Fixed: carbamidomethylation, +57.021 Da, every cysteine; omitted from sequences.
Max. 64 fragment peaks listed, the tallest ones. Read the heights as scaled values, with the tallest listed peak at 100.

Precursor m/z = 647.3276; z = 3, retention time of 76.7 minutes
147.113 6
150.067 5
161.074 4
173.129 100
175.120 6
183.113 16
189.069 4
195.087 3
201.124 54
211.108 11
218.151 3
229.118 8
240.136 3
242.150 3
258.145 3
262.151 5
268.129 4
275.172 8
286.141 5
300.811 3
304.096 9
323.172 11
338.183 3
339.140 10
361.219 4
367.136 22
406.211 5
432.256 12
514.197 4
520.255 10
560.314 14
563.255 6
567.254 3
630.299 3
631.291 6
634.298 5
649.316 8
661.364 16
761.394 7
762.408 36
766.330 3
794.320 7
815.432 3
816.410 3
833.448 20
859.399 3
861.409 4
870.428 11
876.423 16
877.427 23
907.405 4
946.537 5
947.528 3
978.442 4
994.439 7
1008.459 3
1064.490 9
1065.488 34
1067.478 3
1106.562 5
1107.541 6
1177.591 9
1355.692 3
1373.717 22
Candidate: SIGN[Deamidated]GHPVACLATTQAVSR
Reliability: high, 95%
Other possibilities: nothing close
PTMs: deamidation on N4
Molecular formula: C80H134N26O28S
Calculated monoisotopic mass: 1938.9582 Da
Precursor mass error: +1.4 ppm
Matched intensity: 58%
Bonds covered: 14 of 18
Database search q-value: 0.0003
Neutral mass: 1938.961 Da
Order taken from the database: S1-I2, N4-H6, P7-V8
Peak assignments:
a_2+: 173.13
y_1+: 175.12
b_2-H2O+: 183.11
internal-GH: 195.09
b_2+: 201.12
b_3-H2O+: 240.14
b_3+: 258.15
y_2+: 262.15
internal-IGN[Deamidated]: 286.14
y_3+: 361.22
internal-GN[Deamidated]GH: 367.14
y_4+: 432.26
y_5+: 560.31
b_6+: 567.25
y_6+: 661.36
y_7+: 762.41
y_8-H2O+: 815.43
y_8+: 833.45
y_17++: 870.43
y_9+: 946.54
b_10+: 994.44
y_10+: 1106.56
y_11+: 1177.59
y_13+: 1373.72

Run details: The sample under study is from Rattus norvegicus. Sample details: strain: Sprague-Dawley; material: liver; treatment: none (standard diet alone); dose: 0 mg/kg body weight; medium: standard diet; time: 12 weeks. The peptides come from proteins digested with trypsin. Data were collected with HCD fragmentation on Q Exactive.